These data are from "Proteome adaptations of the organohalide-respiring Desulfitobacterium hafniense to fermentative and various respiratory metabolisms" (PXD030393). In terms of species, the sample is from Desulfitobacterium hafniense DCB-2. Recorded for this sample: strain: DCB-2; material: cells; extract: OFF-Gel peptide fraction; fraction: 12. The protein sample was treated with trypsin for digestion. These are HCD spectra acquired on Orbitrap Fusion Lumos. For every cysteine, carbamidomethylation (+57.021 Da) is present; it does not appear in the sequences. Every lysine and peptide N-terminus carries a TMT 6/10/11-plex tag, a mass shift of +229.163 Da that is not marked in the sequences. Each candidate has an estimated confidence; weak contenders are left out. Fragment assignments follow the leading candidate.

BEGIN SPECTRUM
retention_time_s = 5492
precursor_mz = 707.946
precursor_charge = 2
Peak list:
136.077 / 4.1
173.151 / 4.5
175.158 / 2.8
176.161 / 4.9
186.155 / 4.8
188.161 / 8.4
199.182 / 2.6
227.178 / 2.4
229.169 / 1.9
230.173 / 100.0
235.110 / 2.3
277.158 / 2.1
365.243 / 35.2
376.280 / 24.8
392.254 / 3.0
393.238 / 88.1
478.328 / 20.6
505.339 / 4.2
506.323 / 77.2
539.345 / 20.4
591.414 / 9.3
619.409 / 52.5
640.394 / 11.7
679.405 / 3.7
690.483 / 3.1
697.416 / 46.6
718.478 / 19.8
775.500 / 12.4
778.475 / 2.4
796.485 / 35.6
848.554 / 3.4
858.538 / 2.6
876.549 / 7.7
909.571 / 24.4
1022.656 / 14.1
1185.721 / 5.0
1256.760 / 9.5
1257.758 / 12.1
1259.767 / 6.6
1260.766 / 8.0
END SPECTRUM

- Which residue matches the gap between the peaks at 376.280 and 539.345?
  Gap 163.065: tyrosine (Y), residue mass 163.063.

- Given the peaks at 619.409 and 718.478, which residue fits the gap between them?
  With a residue mass of 99.068, valine (V) matches the gap of 99.069.

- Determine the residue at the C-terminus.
  K, that is, lysine.

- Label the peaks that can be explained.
  y1 +K 376.280; y2 +Y 539.345; y3 +T 640.394; y4 +G 697.416; y5 +V 796.485; y6 +I 909.571; y7 +I 1022.656; b1 +Y 393.238; b2 +I 506.323; b3 +I 619.409; b4 +V 718.478; b5 +G 775.500; b6 +T 876.549; y4-H2O 679.405; y5-H2O 778.475; b6-H2O 858.538; a1 365.243; a2 478.328; a3 591.414; a4 690.483; a6 848.554; int(II-CO) 199.182; int(II) 227.178; imm Y 136.077; cleaved tag 230.173

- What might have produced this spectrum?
  YIIVGTYK
Estimated confidence: almost certain
Other contenders: n/a